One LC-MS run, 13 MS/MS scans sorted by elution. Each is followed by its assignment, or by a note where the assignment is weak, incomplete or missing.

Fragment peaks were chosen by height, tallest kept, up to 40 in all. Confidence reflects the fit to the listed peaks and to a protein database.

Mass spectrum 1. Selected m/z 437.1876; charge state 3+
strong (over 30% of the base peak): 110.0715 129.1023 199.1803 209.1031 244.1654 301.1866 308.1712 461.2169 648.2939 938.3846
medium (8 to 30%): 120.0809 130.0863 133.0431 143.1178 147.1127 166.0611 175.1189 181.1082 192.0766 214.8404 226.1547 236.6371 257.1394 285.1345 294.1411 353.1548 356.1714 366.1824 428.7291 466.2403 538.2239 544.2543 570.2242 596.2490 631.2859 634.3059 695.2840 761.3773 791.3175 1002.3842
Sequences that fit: {"VAHFC[Carbamidomethyl]SM[Oxidation]C[Carbamidomethyl]GPK": 0.99}
Labelled peaks:
147.1127	y(1)
244.1654	y(2)
301.1866	y(3)
461.2169	y(4)
695.2840	y(6)
1002.3842	y(8)
570.2242	y(9)^2
308.1712	b(3)
129.1023	y(1)-H2O
130.0863	y(1)-NH3
226.1547	y(2)-H2O
544.2543	y(5)-CH4SO
631.2859	y(6)-CH4SO
791.3175	y(7)-CH4SO
938.3846	y(8)-CH4SO
538.2239	y(9)-CH4SO^2
143.1178	a(2)
356.1714	AHF internal
110.0715	imm H
120.0809	imm F
133.0431	imm C(cam)

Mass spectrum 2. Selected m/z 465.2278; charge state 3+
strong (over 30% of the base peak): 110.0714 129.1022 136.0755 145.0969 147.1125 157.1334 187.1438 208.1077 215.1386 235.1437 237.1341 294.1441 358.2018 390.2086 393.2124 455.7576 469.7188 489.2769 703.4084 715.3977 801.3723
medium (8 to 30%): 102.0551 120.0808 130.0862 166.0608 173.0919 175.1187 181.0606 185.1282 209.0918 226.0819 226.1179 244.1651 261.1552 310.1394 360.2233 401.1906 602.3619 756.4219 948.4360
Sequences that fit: {"ENLVHPNDDVNK": 0.90}
Labelled peaks:
147.1125	y(1)
261.1552	y(2)
360.2233	y(3)
801.3723	y(7)
401.1906	y(7)^2
469.7188	y(8)^2
129.1022	y(1)-H2O
130.0862	y(1)-NH3
226.0819	b(2)-H2O
102.0551	a(1)
110.0714	imm H

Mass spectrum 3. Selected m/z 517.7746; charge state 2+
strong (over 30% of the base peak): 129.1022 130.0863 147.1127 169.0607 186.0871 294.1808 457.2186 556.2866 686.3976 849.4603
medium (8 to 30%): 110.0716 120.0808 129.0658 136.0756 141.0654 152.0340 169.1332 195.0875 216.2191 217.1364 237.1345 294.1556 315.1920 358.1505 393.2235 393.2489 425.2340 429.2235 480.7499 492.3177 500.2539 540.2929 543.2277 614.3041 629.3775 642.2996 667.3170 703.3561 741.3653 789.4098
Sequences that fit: {"GQYGHVVFK": 0.99}
Labelled peaks:
147.1127	y(1)
294.1808	y(2)
393.2489	y(3)
492.3177	y(4)
629.3775	y(5)
315.1920	y(5)^2
686.3976	y(6)
849.4603	y(7)
425.2340	y(7)^2
186.0871	b(2)
543.2277	b(5)
642.2996	b(6)
741.3653	b(7)
129.1022	y(1)-H2O
130.0863	y(1)-NH3
480.7499	y(8)-NH3^2
169.0607	b(2)-NH3
614.3041	a(6)
195.0875	GH internal
237.1345	HV internal
294.1556	GHV internal
358.1505	YGH internal
393.2235	GHVV internal
457.2186	YGHV internal
110.0716	imm H
120.0808	imm F
136.0756	imm Y

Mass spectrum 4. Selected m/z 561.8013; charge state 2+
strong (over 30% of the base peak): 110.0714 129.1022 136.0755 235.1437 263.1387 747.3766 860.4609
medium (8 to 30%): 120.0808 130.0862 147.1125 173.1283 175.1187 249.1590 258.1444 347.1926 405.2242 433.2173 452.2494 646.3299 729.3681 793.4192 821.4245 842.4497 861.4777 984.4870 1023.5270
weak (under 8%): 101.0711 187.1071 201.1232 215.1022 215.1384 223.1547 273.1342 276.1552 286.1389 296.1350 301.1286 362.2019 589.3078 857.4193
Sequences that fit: {"VYLTGHTGFK": 0.99}
Labelled peaks:
147.1125	y(1)
452.2494	y(4)
589.3078	y(5)
646.3299	y(6)
747.3766	y(7)
860.4609	y(8)
1023.5270	y(9)
263.1387	b(2)
129.1022	y(1)-H2O
130.0862	y(1)-NH3
729.3681	y(7)-H2O
842.4497	y(8)-H2O
235.1437	a(2)
215.1384	LT internal
296.1350	TGH internal
110.0714	imm H
120.0808	imm F
136.0755	imm Y

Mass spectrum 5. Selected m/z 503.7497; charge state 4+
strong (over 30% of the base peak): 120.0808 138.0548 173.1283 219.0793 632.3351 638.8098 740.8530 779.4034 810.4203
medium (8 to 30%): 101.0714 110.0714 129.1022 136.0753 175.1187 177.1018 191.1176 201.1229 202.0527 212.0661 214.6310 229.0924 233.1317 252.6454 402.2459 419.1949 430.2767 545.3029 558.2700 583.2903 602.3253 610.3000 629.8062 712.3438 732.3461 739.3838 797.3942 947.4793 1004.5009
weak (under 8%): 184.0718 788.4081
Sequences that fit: {"TVAM[Oxidation]IGFGSQGHAHAENLR": 0.99}
Labelled peaks:
175.1187	y(1)
402.2459	y(3)
602.3253	y(5)
739.3838	y(6)
810.4203	y(7)
947.4793	y(8)
1004.5009	y(9)
610.3000	y(11)^2
638.8098	y(12)^2
712.3438	y(13)^2
740.8530	y(14)^2
797.3942	y(15)^2
201.1229	b(2)
419.1949	b(4)
558.2700	y(10)-NH3^2
629.8062	y(12)-H2O^2
732.3461	b(15)-H2O^2
173.1283	a(2)
219.0793	AM[Oxidation] internal
101.0714	imm Q
110.0714	imm H
120.0808	imm F

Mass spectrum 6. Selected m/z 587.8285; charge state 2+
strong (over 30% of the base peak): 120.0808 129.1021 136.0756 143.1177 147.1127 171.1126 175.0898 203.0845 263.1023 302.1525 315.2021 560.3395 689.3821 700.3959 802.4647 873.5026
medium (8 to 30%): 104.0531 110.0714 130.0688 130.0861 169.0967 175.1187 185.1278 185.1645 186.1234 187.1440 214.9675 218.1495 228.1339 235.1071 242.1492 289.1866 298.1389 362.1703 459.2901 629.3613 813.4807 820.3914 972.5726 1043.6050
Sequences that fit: {"MAVALETGLAAK": 0.99}
Labelled peaks:
147.1127	y(1)
218.1495	y(2)
289.1866	y(3)
459.2901	y(5)
560.3395	y(6)
689.3821	y(7)
802.4647	y(8)
873.5026	y(9)
972.5726	y(10)
1043.6050	y(11)
203.0845	b(2)
302.1525	b(3)
129.1021	y(1)-H2O
130.0861	y(1)-NH3
175.0898	a(2)
143.1177	AV-CO internal
171.1126	AV internal
185.1278	AL internal
242.1492	AVA internal
104.0531	imm M

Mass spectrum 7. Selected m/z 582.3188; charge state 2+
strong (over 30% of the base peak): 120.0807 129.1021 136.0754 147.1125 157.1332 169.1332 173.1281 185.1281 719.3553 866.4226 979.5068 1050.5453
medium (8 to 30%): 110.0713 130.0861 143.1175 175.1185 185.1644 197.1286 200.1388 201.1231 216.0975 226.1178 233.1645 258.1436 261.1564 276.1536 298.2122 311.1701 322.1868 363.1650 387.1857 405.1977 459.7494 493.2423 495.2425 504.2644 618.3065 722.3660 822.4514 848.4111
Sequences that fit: {"IALFTNVEEK": 0.99}
Labelled peaks:
147.1125	y(1)
276.1536	y(2)
405.1977	y(3)
504.2644	y(4)
618.3065	y(5)
719.3553	y(6)
866.4226	y(7)
979.5068	y(8)
1050.5453	y(9)
185.1281	b(2)
298.2122	b(3)
129.1021	y(1)-H2O
130.0861	y(1)-NH3
258.1436	y(2)-H2O
387.1857	y(3)-H2O
848.4111	y(7)-H2O
157.1332	a(2)
216.0975	TN internal
363.1650	FTN internal
120.0807	imm F

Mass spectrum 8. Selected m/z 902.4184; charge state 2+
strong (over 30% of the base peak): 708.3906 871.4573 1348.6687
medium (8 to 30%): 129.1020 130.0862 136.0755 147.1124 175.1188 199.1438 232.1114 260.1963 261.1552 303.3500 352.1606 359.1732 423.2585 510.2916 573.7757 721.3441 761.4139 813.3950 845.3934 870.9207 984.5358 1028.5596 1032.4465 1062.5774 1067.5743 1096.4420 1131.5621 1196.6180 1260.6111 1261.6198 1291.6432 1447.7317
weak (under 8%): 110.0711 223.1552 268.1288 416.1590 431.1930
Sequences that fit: {"GGPGM[Oxidation]QEM[Oxidation]LYPTSYLK": 0.99}
Labelled peaks:
147.1124	y(1)
260.1963	y(2)
423.2585	y(3)
510.2916	y(4)
708.3906	y(6)
871.4573	y(7)
984.5358	y(8)
1131.5621	y(9)
1260.6111	y(10)
845.3934	y(14)^2
416.1590	b(5)
1096.4420	b(10)
129.1020	y(1)-H2O
130.0862	y(1)-NH3
1067.5743	y(9)-CH4SO
1196.6180	y(10)-CH4SO
813.3950	y(14)-CH4SO^2
352.1606	b(5)-CH4SO
1032.4465	b(10)-CH4SO
136.0755	imm Y
1261.6198	y(10) 13C

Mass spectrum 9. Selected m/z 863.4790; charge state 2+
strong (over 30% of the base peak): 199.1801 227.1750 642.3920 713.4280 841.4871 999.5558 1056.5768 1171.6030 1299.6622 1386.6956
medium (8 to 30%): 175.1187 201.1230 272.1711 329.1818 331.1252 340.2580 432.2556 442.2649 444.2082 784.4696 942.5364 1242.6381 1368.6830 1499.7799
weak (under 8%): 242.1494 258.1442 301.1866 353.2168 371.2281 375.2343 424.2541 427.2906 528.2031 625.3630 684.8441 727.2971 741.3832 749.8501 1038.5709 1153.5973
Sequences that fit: {"IIISGADGGTGAAPIGSIR": 0.99}
Labelled peaks:
175.1187	y(1)
375.2343	y(3)
432.2556	y(4)
642.3920	y(6)
713.4280	y(7)
784.4696	y(8)
841.4871	y(9)
942.5364	y(10)
999.5558	y(11)
1056.5768	y(12)
1171.6030	y(13)
1242.6381	y(14)
1299.6622	y(15)
1386.6956	y(16)
1499.7799	y(17)
227.1750	b(2)
340.2580	b(3)
427.2906	b(4)
625.3630	y(6)-NH3
1038.5709	y(12)-H2O
1153.5973	y(13)-H2O
1368.6830	y(16)-H2O
684.8441	y(16)-H2O^2
741.3832	y(17)-H2O^2
199.1801	a(2)
201.1230	IS internal
258.1442	ISG internal
329.1818	ISGA internal
331.1252	SGAD internal
353.2168	AAPI internal
371.2281	IISG internal

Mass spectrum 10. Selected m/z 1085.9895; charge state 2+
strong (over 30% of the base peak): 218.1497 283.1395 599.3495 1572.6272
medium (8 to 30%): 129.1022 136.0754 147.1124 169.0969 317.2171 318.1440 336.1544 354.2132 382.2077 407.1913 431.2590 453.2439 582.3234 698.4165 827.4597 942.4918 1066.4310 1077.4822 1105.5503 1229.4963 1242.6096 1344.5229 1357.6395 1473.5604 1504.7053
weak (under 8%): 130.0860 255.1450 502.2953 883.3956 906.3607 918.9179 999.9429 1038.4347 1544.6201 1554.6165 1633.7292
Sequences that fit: {"ATYAMEFDHYDEVPANVAK": 0.99}
Labelled peaks:
147.1124	y(1)
218.1497	y(2)
317.2171	y(3)
431.2590	y(4)
502.2953	y(5)
599.3495	y(6)
698.4165	y(7)
827.4597	y(8)
942.4918	y(9)
1105.5503	y(10)
1242.6096	y(11)
1357.6395	y(12)
1504.7053	y(13)
1633.7292	y(14)
999.9429	y(17)^2
336.1544	b(3)
407.1913	b(4)
1066.4310	b(9)
1229.4963	b(10)
1344.5229	b(11)
1473.5604	b(12)
1572.6272	b(13)
129.1022	y(1)-H2O
130.0860	y(1)-NH3
582.3234	y(6)-NH3
318.1440	b(3)-H2O
1554.6165	b(13)-H2O
1038.4347	a(9)
1077.4822	prec-NH3^2
169.0969	PA internal
283.1395	PAN internal
382.2077	VPAN internal
453.2439	PANVA internal
136.0754	imm Y

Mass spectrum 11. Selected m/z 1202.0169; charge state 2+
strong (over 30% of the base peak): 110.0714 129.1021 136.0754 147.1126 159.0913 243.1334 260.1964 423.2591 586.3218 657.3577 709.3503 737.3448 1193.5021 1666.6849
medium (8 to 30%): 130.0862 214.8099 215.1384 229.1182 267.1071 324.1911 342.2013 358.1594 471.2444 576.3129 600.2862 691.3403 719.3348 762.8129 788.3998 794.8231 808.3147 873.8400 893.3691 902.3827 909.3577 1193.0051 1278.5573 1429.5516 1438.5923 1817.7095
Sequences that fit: {"ELVEEHPMC[Carbamidomethyl]SGC[Carbamidomethyl]WMAYYIK": 0.99}
Labelled peaks:
147.1126	y(1)
260.1964	y(2)
423.2591	y(3)
586.3218	y(4)
657.3577	y(5)
788.3998	y(6)
1278.5573	y(10)
1438.5923	y(11)
1666.6849	y(13)
902.3827	y(14)^2
243.1334	b(2)
342.2013	b(3)
471.2444	b(4)
600.2862	b(5)
737.3448	b(6)
1429.5516	b(12)
808.3147	b(13)^2
873.8400	b(14)^2
1817.7095	b(15)
909.3577	b(15)^2
129.1021	y(1)-H2O
130.0862	y(1)-NH3
893.3691	y(14)-H2O^2
324.1911	b(3)-H2O
719.3348	b(6)-H2O
215.1384	a(2)
709.3503	a(6)
1193.0051	prec-H2O^2
1193.5021	prec-NH3^2
229.1182	VE internal
267.1071	EH internal
358.1594	VEE internal
110.0714	imm H
136.0754	imm Y
159.0913	imm W

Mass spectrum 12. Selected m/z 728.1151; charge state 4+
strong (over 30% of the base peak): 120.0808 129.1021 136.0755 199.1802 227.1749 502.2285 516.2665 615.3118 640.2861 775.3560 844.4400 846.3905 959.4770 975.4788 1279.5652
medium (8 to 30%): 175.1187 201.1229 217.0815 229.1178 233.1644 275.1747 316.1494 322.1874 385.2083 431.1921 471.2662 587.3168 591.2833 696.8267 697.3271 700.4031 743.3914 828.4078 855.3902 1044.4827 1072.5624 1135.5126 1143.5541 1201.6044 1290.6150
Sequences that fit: {"KLSEVAGDKVDEVFIGSC[Carbamidomethyl]MTNIGHFR": 0.90}
Labelled peaks:
175.1187	y(1)
322.1874	y(2)
516.2665	y(4)
743.3914	y(6)
844.4400	y(7)
975.4788	y(8)
1135.5126	y(9)
1279.5652	y(11)
640.2861	y(11)^2
696.8267	y(12)^2
316.1494	SEV internal
120.0808	imm F
697.3271	y(12)^2 13C

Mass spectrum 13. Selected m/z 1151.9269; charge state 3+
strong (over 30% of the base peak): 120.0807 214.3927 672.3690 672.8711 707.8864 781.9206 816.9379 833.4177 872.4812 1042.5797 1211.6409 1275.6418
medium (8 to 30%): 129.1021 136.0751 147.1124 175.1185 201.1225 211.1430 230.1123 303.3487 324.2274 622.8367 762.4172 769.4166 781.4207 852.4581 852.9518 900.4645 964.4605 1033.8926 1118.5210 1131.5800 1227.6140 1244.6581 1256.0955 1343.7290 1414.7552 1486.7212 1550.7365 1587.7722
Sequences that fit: {"FPIGISFPAGSGLVAFAAVTGAM[Oxidation]PLTMPESVM[Oxidation]VR": 0.75, "PFIGISFPAGSGLVAFAAVTGAM[Oxidation]PLTMPESVM[Oxidation]VR": 0.10}
Labelled peaks (top candidate):
175.1185	y(1)
833.4177	y(7)
964.4605	y(8)
1275.6418	y(11)
1550.7365	y(14)
762.4172	b(7)
1131.5800	b(12)
1244.6581	b(13)
1343.7290	b(14)
672.3690	y(6)-CH4SO
769.4166	y(7)-CH4SO
900.4645	y(8)-CH4SO
1211.6409	y(11)-CH4SO
230.1123	TGA internal
120.0807	imm F

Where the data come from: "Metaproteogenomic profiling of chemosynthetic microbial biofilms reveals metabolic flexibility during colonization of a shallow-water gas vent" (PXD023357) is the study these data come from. The sample: organism: microbial mat metagenome (Epsilon- and Gammaproteobacteria); material: filamentous microbial biofilm; setting: shallow-water marine gas vent, about 3 m depth; extract: total protein, Laemmli buffer and urea, in-gel trypsin digest; method: label-free nanoLC-MS/MS, C18, Q Exactive HF, data-dependent acquisition. Enzyme used for proteolysis: trypsin.